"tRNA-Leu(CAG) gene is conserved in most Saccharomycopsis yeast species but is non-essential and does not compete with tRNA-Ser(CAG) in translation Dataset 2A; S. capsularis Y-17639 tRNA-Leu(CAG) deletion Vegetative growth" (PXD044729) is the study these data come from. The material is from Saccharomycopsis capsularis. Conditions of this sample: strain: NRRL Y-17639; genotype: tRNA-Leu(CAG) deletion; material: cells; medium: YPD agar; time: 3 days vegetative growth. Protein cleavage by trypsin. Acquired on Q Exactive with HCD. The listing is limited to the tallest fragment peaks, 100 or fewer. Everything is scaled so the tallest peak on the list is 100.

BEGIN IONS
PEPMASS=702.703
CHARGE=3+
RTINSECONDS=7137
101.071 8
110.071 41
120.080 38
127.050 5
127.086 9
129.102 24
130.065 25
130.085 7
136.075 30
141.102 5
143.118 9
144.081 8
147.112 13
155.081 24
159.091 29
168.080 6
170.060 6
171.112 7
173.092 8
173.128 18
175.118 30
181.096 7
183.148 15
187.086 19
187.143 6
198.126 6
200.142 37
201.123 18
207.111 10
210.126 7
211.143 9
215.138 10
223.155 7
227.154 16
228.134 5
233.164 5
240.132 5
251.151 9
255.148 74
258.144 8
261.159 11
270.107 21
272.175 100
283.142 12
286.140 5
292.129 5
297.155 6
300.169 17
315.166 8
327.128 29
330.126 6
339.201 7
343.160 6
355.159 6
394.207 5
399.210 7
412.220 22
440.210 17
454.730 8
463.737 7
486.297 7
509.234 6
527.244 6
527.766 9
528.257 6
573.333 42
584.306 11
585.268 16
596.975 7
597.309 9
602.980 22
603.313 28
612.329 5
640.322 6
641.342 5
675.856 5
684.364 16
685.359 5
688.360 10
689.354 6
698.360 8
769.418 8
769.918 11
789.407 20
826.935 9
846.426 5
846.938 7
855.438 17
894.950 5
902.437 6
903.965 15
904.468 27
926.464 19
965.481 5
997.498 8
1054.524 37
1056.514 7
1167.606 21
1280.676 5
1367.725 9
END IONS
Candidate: WLPGN(deam)GISIIGAHTDSPTLR [98%]
Elemental formula: C94H148N26O29
Explained intensity: 49%
Backbone bonds with an ion: 14 of 19
Protein match: aspartyl aminopeptidase (DASC09_029420, A0AAV5QM44)
Residues: 158-177
Observed mass: 2105.087 Da
Stretches of unproven order: W1-L2, G6-I7, S8-I9, P17-L19
Explained peaks: Imm-H = 110.071 | Imm-W = 159.091 | y1+ = 175.118 | internal GIS-H2O = 240.132 | internal GIS = 258.144 | internal PGN(deam) = 270.107 | a2+ = 272.175 | internal N(deam)GI = 286.140 | b2+ = 300.169 | internal PGN(deam)G = 327.128 | internal GN(deam)GI = 343.160 | internal PGN(deam)GI = 440.210 | y8-H2O++ = 454.730 | y8++ = 463.737 | y4+ = 486.297 | internal PGN(deam)GIS = 527.244 | y10++ = 527.766 | y5+ = 573.333 | y11++ = 584.306 | y18+++ = 602.980 | y18+++ isotope = 603.313 | y13-NH3++ = 675.856 | y13++ = 684.364 | y6+ = 688.360 | y15++ = 769.418 | y15++ isotope = 769.918 | y7+ = 789.407 | y16++ = 826.935 | y17-H2O++ = 846.426 | y17++ = 855.438 | y18++ = 903.965 | y18++ isotope = 904.468 | y8+ = 926.464 | y9+ = 997.498 | y10+ = 1054.524 | y11+ = 1167.606 | y13+ = 1367.725